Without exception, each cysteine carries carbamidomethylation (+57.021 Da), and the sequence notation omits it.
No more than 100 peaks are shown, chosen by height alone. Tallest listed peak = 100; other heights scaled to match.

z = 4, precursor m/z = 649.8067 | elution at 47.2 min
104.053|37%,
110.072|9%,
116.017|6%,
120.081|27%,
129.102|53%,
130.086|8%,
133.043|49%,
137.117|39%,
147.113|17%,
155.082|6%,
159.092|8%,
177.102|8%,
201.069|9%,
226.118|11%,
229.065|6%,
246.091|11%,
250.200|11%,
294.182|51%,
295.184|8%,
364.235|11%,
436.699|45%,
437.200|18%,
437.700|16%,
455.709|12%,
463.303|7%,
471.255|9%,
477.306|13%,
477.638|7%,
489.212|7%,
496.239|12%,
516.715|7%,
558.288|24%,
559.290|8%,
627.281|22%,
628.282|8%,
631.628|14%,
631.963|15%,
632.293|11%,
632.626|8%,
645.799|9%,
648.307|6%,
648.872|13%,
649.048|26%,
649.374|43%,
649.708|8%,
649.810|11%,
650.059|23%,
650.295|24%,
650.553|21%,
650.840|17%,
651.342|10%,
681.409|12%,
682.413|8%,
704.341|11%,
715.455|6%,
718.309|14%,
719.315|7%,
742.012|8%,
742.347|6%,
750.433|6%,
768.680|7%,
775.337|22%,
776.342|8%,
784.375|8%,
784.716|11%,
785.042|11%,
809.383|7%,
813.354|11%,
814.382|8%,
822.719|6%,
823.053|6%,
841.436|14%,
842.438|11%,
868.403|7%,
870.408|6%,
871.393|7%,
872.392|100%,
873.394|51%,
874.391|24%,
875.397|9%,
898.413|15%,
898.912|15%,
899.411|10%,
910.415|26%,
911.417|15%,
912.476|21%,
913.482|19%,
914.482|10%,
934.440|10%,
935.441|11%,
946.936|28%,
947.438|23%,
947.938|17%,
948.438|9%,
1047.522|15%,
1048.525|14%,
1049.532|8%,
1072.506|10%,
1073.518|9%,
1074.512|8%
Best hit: MNKDSKPPGNLKECSPWMSDFK
Assignment confidence: confident
Other contenders: nothing close
Modifications: only the fixed ones; Mass error: +2.2 ppm; Matched intensity: 37%; Protein match: DNA-dependent protein kinase catalytic subunit (PRKDC, P78527); Residues: 3670-3691; Species: Homo sapiens; Order taken from the database: M1-N2, K3-D4, S5-K6, P8-S15, S19-D20
Peak labels: 147.11: y1 | 294.18: y2 | 496.24: y4 | 627.28: y5 | 813.35: y6 | 910.42: y7 | 455.71: y7²⁺ | 898.41: y15²⁺ | 946.94: y16²⁺ | 631.63: y16³⁺ | 784.38: y20³⁺ | 246.09: b2 | 489.21: b4 | 704.34: b6 | 129.10: y1-H2O | 130.09: y1-NH3 | 229.07: b2-NH3 | 104.05: imm M | 120.08: imm F | 133.04: imm C(cam) | 159.09: imm W | 295.18: y2+i | 628.28: y5+i | 631.96: y16³⁺+i | 632.29: y16³⁺+2i | 632.63: y16³⁺+3i | 784.72: y20³⁺+i | 898.91: y15²⁺+i | 899.41: y15²⁺+2i | 911.42: y7+i | 947.44: y16²⁺+i | 947.94: y16²⁺+2i | 948.44: y16²⁺+3i

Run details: In terms of species, the sample is from Homo sapiens. Sample conditions: extract: whole proteome; method: triplex SILAC (light/medium/heavy), basic reversed-phase fractionation, Q Exactive; silac mix: light DMSO, medium lenalidomide 1 uM, heavy lenalidomide 10 uM; fraction: 08. Proteolysis: trypsin. Fragmentation = HCD.